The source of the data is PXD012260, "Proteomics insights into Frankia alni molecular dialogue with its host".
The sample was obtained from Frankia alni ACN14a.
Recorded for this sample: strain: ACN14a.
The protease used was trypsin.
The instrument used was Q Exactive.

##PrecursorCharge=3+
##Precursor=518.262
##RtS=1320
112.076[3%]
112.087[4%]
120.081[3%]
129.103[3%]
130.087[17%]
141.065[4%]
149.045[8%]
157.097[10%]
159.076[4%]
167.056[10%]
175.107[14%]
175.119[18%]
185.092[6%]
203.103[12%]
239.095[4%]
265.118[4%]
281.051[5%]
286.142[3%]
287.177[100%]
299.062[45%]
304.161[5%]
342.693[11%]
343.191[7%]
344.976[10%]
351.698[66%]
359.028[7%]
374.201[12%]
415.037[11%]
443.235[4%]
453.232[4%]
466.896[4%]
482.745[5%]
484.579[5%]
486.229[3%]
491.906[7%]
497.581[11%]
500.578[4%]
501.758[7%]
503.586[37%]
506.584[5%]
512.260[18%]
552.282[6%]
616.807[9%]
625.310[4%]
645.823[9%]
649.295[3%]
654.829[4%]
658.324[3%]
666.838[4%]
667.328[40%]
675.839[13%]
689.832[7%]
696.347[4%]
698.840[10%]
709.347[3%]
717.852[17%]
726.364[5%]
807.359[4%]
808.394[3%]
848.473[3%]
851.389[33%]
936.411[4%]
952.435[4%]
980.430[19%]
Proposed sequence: TTTERFDELRER
P(correct): 99%
Other candidates: none
PTMs: none
Formula: C64H105N21O24
Explained intensity: 59%
Bond coverage: 7 of 11
Source protein: Divalent cation tolerance protein (FRAAL2149, Q0RNT8)
Assignments: y1 +R 175.119; y2 +E 304.161; y4²⁺ +LR 287.177; y5²⁺ +E 351.698; y7²⁺ +FD 482.745; y10²⁺ +TER 675.839; y11²⁺ +T 726.364; y11³⁺ 484.579; b2 +TT 203.103; b7 851.389; b8 +E 980.430; b10²⁺ +LR 625.310; b11²⁺ +E 689.832; y3-NH3 443.235; y5-H2O²⁺ 342.693; y8-NH3²⁺ 552.282; y10-H2O²⁺ 666.838; y10-NH3²⁺ 667.328; y11-NH3²⁺ 717.852; b2-H2O 185.092; b3-H2O 286.142; a2 175.107; a8 952.435; precursor-H2O³⁺ 512.260; immonium R-NH3 112.087; immonium F 120.081